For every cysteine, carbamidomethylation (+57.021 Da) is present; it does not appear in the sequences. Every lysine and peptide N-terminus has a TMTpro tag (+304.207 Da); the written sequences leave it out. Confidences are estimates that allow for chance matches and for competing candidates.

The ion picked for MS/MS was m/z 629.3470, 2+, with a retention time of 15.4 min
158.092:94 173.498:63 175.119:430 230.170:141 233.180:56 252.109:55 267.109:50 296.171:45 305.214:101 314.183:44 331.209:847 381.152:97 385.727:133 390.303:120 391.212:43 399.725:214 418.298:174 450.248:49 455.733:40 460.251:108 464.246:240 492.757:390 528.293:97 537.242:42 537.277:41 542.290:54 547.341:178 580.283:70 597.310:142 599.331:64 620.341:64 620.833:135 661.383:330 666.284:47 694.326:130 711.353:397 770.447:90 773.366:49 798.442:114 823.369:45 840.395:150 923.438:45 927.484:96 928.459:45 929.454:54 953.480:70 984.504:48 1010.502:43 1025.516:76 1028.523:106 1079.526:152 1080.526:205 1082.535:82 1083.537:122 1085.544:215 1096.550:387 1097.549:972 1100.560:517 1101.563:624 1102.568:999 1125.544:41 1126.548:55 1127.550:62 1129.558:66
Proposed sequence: IENHEGVR [0.99]
Modified residues: only the fixed ones
Formula: C47[13C]7H89N15[15N]2O17
Monoisotopic mass: 1256.6798 Da
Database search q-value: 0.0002
Stretches of unproven order: none
Assigned peaks: y3 = 331.21; y1 = 175.12; y6 = 711.35; b6++ = 492.76; b3 = 661.38; b5++ = 464.25; b4++ = 399.73; b2 = 547.34; b1 = 418.30; y7 = 840.40; y5 = 597.31; parent-NH3++ = 620.83; y6-NH3 = 694.33; a1 = 390.30; b4 = 798.44; y4 = 460.25; whole tag = 305.21; internal ENH = 381.15; b5 = 927.48; y1-NH3 = 158.09; a4 = 770.45; y5-NH3 = 580.28; parent-H2O++ = 620.34; internal NH = 252.11; b7++ = 542.29; internal HE = 267.11; b6 = 984.50; y7-NH3 = 823.37; y3-NH3 = 314.18; b4-NH3++ = 391.21; b5-NH3++ = 455.73

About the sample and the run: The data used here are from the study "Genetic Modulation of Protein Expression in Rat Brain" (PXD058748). Taxon: Rattus norvegicus. Experimental condition: material: whole brain. enzyme=trypsin. Mass spectrometer Orbitrap Fusion, fragmentation HCD.